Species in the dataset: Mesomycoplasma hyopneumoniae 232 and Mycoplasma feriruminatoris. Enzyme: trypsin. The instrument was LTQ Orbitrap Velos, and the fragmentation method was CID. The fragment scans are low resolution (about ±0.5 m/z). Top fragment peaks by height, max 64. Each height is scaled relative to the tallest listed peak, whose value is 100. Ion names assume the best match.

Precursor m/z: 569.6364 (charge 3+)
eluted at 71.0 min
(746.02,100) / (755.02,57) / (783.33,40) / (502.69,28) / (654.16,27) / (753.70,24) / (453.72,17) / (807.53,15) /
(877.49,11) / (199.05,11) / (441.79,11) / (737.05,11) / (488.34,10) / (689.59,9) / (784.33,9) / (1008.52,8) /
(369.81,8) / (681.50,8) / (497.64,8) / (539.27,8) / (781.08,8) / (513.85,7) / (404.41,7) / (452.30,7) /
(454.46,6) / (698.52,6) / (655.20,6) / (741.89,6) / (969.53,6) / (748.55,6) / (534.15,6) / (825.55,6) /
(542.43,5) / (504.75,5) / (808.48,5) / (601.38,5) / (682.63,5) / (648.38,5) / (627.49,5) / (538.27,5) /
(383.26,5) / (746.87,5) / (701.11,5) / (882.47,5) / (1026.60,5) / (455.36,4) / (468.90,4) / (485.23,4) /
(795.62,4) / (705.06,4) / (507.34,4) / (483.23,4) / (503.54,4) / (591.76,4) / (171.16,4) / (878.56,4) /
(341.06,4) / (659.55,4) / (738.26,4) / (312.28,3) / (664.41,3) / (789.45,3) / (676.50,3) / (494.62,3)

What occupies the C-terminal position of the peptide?
Lysine [K].

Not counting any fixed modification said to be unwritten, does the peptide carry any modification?
No reportable modification.

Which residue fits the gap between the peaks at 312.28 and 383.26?
The two peaks differ by 70.98; this matches alanine (A), residue mass 71.04.

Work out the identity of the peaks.
a2	171.16
b2	199.05
b3	312.28
b8^2	369.81
b4	383.26
y8^2	441.79
y4	452.30
b10-H2O^2	453.72
y9^2	485.23
y10^2	513.85
y5	539.27
y12^2	627.49
y6	654.16
y6+i	655.20
b7-NH3	664.41
b7	681.50
y14-H2O^2	689.59
y14^2	698.52
y15^2	755.02
b16^2	781.08
y7	783.33
y7+i	784.33
b9-H2O	807.53
b9	825.55
y8	882.47
y9	969.53
y10-H2O	1008.52
y10	1026.60

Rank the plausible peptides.
1. VVIAANIGSVEDSYAAK [0.99]

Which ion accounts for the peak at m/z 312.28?
m/z 312.28 represents b3, namely the first 3 residues (VVI), charge 1+.

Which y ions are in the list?
y4, y5, y6, y7, y8, y9, y10, y12, y14 and y15.

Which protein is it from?
Phosphoenolpyruvate-protein phosphotransferase (ptsI, Q600I5, Mesomycoplasma hyopneumoniae), residues 271 to 287.